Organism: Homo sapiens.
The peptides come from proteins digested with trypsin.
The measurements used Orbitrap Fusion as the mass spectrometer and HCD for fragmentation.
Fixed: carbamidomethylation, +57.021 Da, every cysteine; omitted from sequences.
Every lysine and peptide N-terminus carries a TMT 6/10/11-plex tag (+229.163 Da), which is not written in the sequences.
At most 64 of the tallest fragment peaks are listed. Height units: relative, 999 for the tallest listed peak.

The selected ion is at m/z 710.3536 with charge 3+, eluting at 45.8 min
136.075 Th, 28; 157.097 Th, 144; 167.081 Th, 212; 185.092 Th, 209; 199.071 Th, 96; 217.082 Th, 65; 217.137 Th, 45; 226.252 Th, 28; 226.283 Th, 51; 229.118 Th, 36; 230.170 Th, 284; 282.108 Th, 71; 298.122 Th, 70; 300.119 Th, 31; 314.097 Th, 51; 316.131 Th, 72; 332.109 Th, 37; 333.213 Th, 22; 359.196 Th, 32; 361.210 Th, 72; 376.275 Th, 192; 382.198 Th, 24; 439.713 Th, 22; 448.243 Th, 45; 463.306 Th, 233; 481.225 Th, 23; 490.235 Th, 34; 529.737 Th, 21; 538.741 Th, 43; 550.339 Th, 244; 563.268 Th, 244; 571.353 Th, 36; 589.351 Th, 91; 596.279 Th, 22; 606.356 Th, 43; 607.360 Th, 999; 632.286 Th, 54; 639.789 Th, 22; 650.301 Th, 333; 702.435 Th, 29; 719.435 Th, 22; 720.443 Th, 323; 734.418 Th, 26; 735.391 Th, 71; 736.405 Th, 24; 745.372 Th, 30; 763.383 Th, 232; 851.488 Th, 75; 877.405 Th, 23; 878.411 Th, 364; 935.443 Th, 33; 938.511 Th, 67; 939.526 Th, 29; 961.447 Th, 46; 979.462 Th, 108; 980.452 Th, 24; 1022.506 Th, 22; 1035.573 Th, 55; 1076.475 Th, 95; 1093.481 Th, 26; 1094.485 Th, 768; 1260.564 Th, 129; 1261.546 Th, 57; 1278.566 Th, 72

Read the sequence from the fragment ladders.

Precursor m/z = 710.3536, charge = 3+, neutral mass = 2128.039 Da.

The y series is read from the C-terminus and starts from water plus a proton (19.018):
y1 376.275: +357.257 = K(+229.16)
y2 463.306: +87.031 = S
y3 550.339: +87.033 = S
y4 607.360: +57.021 = G
y5 720.443: +113.083 = L/I
y6 851.488: +131.045 = M
y7 938.511: +87.023 = S
y8 1035.573: +97.062 = P
The last y ion falls 1093.47 short of MH+, which corresponds to a gap of unknown composition

b ions in order from the N-terminus, measured from a proton (1.007):
b1 361.210: +360.203 = M with the terminal +229.16
b2 448.243: +87.033 = S
b3 563.268: +115.025 = D
b4 650.301: +87.033 = S
b5 763.383: +113.082 = L/I
b6 878.411: +115.028 = D
b7 979.462: +101.051 = T
b8 1094.485: +115.023 = D
b10 1278.566: +184.081 = a gap consistent with P + S

matched_peptide = MSDSLDTDPSMLGSSK; calculated_mass = 2128.043 Da. Caveat: nothing in these steps tells L from I.

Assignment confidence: 99%
Interpreted peaks:
* 376.275 = y1
* 463.306 = y2
* 550.339 = y3
* 607.360 = y4
* 720.443 = y5
* 851.488 = y6
* 938.511 = y7
* 1035.573 = y8
* 361.210 = b1
* 448.243 = b2
* 563.268 = b3
* 650.301 = b4
* 763.383 = b5
* 878.411 = b6
* 979.462 = b7
* 1094.485 = b8
* 1278.566 = b10
* 589.351 = y4-H2O
* 702.435 = y5-H2O
* 632.286 = b4-H2O
* 745.372 = b5-H2O
* 961.447 = b7-H2O
* 1076.475 = b8-H2O
* 1260.564 = b10-H2O
* 333.213 = a1
* 735.391 = a5
* 157.097 = int. PS-CO
* 167.081 = int. PS-H2O
* 185.092 = int. PS
* 199.071 = int. DT-H2O
* 217.082 = int. DT
* 229.118 = int. LD
* 282.108 = int. DPS-H2O
* 298.122 = int. PSM-H2O
* 300.119 = int. DPS
* 314.097 = int. DTD-H2O
* 316.131 = int. PSM
* 332.109 = int. DTD
* 230.170 = whole tag